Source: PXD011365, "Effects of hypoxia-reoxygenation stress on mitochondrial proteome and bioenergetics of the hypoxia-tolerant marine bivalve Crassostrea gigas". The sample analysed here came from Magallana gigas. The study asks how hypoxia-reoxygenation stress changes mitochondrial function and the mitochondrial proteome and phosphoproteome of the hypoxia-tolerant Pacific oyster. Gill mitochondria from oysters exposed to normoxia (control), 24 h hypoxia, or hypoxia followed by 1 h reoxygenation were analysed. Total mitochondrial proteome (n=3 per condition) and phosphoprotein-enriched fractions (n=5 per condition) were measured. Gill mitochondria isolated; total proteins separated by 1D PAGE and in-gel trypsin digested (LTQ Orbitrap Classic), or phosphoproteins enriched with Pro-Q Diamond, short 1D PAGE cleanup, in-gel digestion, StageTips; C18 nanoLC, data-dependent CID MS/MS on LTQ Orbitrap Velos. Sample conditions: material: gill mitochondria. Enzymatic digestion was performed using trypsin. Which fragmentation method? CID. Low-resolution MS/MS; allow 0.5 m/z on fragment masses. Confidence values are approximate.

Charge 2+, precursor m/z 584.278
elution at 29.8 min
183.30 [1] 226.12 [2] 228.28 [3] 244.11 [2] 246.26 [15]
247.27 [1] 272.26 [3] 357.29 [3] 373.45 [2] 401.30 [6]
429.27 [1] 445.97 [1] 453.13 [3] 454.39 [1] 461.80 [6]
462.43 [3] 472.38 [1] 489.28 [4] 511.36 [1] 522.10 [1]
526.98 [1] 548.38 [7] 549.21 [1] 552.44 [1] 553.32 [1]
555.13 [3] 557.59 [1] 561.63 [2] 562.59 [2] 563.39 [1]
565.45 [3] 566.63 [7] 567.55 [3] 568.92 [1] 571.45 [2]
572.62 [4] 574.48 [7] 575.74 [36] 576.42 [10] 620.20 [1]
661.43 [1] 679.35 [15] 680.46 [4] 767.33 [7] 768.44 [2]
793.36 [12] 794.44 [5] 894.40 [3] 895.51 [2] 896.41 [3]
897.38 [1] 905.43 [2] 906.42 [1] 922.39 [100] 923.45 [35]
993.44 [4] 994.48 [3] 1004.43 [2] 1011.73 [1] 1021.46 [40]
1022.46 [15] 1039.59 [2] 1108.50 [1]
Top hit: RDEFMNEVK
Estimated probability: 99%
PTMs: none
Formula: C49H78N14O17S
Calculated mass: 1166.5390 Da
Bonds covered: 7 of 8
From protein: Mitochondrial import inner membrane translocase subunit (CGI_10011086, K1RCL2)
Location: 16-24
Taxon: Magallana gigas
Residues the ladder does not order: R1-D2
Annotated peaks: 922.39 b7; 1021.46 b8; 575.74 prec-18(2+); 923.45 b7 iso1; 246.26 y2; 1022.46 b8 iso1; 679.35 b5; 793.36 b6; 767.33 y6; 548.38 b4; 401.30 b3; 794.44 b6 iso1; 489.28 y4; 680.46 b5 iso1; 896.41 y7; 228.28 y2-18; 894.40 a7; 357.29 y3-18; 272.26 b2; 905.43 b7-17; 768.44 y6 iso1; 897.38 y7 iso1; 549.21 b4 iso1; 906.42 b7-17 iso1